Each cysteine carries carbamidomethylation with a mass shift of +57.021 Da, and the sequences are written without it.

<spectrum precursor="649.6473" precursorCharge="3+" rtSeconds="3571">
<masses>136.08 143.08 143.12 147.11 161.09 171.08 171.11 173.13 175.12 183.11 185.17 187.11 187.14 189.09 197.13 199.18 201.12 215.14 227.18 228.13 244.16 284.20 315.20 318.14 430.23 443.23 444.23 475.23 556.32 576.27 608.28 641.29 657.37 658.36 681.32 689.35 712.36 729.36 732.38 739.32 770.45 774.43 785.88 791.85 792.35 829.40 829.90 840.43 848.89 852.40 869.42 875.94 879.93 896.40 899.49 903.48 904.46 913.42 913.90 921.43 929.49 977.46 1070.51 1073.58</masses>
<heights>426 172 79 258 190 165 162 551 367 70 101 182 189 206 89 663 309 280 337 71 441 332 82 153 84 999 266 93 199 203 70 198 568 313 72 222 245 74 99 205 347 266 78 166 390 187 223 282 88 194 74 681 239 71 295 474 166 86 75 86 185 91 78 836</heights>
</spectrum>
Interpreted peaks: 147.11: y1+ +K; 244.16: y2+ +P; 315.20: y3+ +A; 430.23: y4+ +D; 929.49: y9+; 712.36: y13++; 785.88: y14++ +F; 829.40: y15++ +S; 879.93: y16++ +T; 189.09: b2+ +ST; 852.40: b16++; 171.08: b2-H2O+; 161.09: a2+; 829.90: y15++ M+1
Best candidate: STTSFIEDHSIALDDAPK (confident)
Modifications: none
Formula: C84H131N21O32
Monoisotopic mass: 1945.9269 Da
Precursor error: -3.5 ppm
Share of listed intensity explained: 18%
Bonds covered: 9 of 17
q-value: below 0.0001
From protein: Cell division cycle protein 16 homolog (100119514, A0A7M7G4M7)
Location: 126-143
Organism: Nasonia vitripennis
Order taken from the database: S1-T2, I6-H9, S10-D14
Another precursor seems to contribute: IIGIEGTAISTPK [z=2] - 227.18: b2+; 284.20: b3+; 774.43: y8+; 903.48: y9+; 1073.58: y11+

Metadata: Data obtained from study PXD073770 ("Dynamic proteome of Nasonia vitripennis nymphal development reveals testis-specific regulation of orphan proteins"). Sample: Nasonia vitripennis. The peptides result from digestion with trypsin. Spectrometer: Q Exactive HF.